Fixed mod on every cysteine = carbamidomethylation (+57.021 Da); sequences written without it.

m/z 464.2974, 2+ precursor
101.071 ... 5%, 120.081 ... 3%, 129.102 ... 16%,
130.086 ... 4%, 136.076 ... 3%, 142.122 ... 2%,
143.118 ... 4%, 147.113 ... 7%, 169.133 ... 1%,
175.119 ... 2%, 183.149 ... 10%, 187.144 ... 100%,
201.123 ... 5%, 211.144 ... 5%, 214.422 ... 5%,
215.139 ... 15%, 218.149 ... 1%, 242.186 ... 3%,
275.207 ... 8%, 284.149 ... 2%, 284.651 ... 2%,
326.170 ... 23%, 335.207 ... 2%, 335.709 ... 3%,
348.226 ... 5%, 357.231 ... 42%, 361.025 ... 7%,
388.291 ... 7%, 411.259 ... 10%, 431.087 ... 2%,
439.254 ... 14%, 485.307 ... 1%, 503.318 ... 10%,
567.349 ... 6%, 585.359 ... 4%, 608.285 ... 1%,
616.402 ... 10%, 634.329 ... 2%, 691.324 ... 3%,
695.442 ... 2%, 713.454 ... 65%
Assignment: TLPLDIKK
Est. probability: 99%
Modifications: none
Theoretical neutral mass: 926.5801 Da
Observed mass: 926.580 Da
Explained peaks:
101.071 ... 5% = n/a, 120.081 ... 3% = n/a, 129.102 ... 16% = y1-H2O,
130.086 ... 4% = y1-NH3, 136.076 ... 3% = n/a, 142.122 ... 2% = n/a,
143.118 ... 4% = n/a, 147.113 ... 7% = y1, 169.133 ... 1% = n/a,
175.119 ... 2% = n/a, 183.149 ... 10% = int(LP-CO), 187.144 ... 100% = a2,
201.123 ... 5% = n/a, 211.144 ... 5% = int(LP), 214.422 ... 5% = n/a,
215.139 ... 15% = b2, 218.149 ... 1% = n/a, 242.186 ... 3% = int(IK),
275.207 ... 8% = y2, 284.149 ... 2% = n/a, 284.651 ... 2% = n/a,
326.170 ... 23% = int(PLD), 335.207 ... 2% = n/a, 335.709 ... 3% = n/a,
348.226 ... 5% = y6-H2O 2+, 357.231 ... 42% = y6 2+, 361.025 ... 7% = n/a,
388.291 ... 7% = y3, 411.259 ... 10% = n/a, 431.087 ... 2% = n/a,
439.254 ... 14% = int(LPLD), 485.307 ... 1% = y4-H2O, 503.318 ... 10% = y4,
567.349 ... 6% = int(PLDIK), 585.359 ... 4% = n/a, 608.285 ... 1% = n/a,
616.402 ... 10% = y5, 634.329 ... 2% = n/a, 691.324 ... 3% = n/a,
695.442 ... 2% = y6-H2O, 713.454 ... 65% = y6

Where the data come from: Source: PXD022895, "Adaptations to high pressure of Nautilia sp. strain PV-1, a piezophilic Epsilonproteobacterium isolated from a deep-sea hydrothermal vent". Sample source (organism): Nautilia sp. PV-1. The sample: strain: PV-1; material: cells; genome: NZ_CP026530. The proteins were cleaved with trypsin. The measurements were made on Q Exactive HF.